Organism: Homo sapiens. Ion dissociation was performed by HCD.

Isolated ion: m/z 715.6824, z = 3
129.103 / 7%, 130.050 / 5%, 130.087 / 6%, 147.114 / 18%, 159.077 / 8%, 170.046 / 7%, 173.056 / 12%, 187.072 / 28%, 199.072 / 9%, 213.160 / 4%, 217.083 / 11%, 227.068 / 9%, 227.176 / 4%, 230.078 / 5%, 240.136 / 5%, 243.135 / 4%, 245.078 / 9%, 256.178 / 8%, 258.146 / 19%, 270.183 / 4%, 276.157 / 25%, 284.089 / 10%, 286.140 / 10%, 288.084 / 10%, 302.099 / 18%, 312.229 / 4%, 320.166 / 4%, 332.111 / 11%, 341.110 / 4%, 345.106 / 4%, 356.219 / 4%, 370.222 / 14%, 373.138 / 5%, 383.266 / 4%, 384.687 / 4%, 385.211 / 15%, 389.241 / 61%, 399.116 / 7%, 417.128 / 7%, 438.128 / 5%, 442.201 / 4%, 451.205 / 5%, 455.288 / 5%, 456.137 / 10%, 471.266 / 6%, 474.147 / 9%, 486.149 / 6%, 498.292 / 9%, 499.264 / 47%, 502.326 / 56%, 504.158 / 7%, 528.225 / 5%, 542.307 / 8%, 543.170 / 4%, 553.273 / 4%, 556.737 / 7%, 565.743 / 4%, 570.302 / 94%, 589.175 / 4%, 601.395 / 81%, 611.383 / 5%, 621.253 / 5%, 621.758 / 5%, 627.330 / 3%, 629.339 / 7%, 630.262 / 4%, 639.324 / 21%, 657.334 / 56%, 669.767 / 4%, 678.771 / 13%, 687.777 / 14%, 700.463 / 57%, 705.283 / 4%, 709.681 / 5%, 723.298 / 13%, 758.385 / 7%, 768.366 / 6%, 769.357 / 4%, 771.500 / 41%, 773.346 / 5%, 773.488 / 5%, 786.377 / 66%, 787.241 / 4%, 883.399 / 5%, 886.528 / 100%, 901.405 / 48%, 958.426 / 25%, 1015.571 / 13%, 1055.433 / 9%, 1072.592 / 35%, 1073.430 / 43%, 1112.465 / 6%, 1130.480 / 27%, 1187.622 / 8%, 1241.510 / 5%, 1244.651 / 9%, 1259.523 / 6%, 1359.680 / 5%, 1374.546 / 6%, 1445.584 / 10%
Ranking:
1) (carb)-GKVNEASGDGDGEDAVVILEK (secure, 99%)
Mods: carbamylation on the N-terminus
Explained intensity: 70%
Bonds covered: 13 of 20
Source protein: m7GpppX diphosphatase (DCPS, Q96C86)
Neutral mass: 2144.025 Da
Order taken from the database: G1-G8
Matched peaks: 147.114: y1 | 276.157: y2 | 389.241: y3 | 502.326: y4 | 601.395: y5 | 700.463: y6 | 771.500: y7 | 886.528: y8 | 1015.571: y9 | 1072.592: y10 | 1187.622: y11 | 1244.651: y12 | 1359.680: y13 | 786.377: b8 | 901.405: b9 | 451.205: b9++ | 958.426: b10 | 1130.480: b12 | 565.743: b12++ | 1259.523: b13 | 630.262: b13++ | 1374.546: b14 | 687.777: b14++ | 1445.584: b15 | 723.298: b15++ | 129.103: y1-H2O | 130.087: y1-NH3 | 258.146: y2-H2O | 553.273: b5-H2O | 768.366: b8-H2O | 769.357: b8-NH3 | 384.687: b8-H2O++ | 883.399: b9-H2O | 442.201: b9-H2O++ | 528.225: b11-H2O++ | 1112.465: b12-H2O | 556.737: b12-H2O++ | 1241.510: b13-H2O | 621.253: b13-H2O++ | 678.771: b14-H2O++ | 758.385: a8 | 709.681: precursor-H2O+++ | 159.077: int AS | 173.056: int GD | 187.072: int GE | 213.160: int VI | 217.083: int ED-CO | 227.068: int ED-H2O | 227.176: int IL | 230.078: int GDG | 243.135: int LE | 245.078: int ED | 270.183: int AVV | 284.089: int DGE-H2O | 286.140: int DAV | 288.084: int DGD | 302.099: int DGE | 312.229: int VVI | 345.106: int GDGD | 356.219: int ILE | 373.138: int GEDA | 383.266: int AVVI | 385.211: int DAVV | 417.128: int DGED | 455.288: int VILE | 621.758: b13-H2O++ 13C